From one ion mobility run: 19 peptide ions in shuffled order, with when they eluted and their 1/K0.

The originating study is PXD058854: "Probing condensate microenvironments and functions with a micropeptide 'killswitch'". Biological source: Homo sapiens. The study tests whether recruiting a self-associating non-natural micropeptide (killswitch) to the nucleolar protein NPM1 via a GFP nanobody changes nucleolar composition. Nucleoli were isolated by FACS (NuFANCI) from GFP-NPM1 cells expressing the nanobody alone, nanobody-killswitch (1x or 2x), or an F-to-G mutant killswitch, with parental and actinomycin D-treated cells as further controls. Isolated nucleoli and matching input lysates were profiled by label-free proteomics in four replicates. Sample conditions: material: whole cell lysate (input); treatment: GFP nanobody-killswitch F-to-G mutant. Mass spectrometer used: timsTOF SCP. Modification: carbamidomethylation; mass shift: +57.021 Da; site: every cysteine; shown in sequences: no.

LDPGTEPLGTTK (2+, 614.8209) RT 22.4 min; 1/K0 = 0.907
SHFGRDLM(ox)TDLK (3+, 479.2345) RT 28.2 min; 1/K0 = 0.721
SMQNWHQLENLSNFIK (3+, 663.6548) RT 47.0 min; 1/K0 = 0.828
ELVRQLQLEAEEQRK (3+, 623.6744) RT 28.3 min; 1/K0 = 0.888
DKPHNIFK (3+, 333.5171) RT 13.8 min; 1/K0 = 0.685
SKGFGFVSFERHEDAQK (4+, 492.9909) RT 27.1 min; 1/K0 = 0.793
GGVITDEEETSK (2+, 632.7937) RT 15.7 min; 1/K0 = 0.916
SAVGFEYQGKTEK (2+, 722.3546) RT 18.6 min; 1/K0 = 1.024
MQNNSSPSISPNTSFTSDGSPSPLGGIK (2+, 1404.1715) RT 40.0 min; 1/K0 = 1.390
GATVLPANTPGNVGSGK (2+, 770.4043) RT 25.3 min; 1/K0 = 1.017
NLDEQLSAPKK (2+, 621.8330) RT 17.5 min; 1/K0 = 0.924
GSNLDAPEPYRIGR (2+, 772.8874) RT 26.3 min; 1/K0 = 1.057
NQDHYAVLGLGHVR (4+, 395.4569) RT 27.6 min; 1/K0 = 0.749
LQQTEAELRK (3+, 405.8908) RT 13.2 min; 1/K0 = 0.712
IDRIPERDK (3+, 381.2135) RT 11.6 min; 1/K0 = 0.681
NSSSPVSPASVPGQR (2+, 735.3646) RT 20.1 min; 1/K0 = 0.983
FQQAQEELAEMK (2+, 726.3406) RT 28.0 min; 1/K0 = 1.034
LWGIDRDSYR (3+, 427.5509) RT 29.9 min; 1/K0 = 0.728
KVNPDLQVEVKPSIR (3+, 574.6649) RT 27.3 min; 1/K0 = 0.901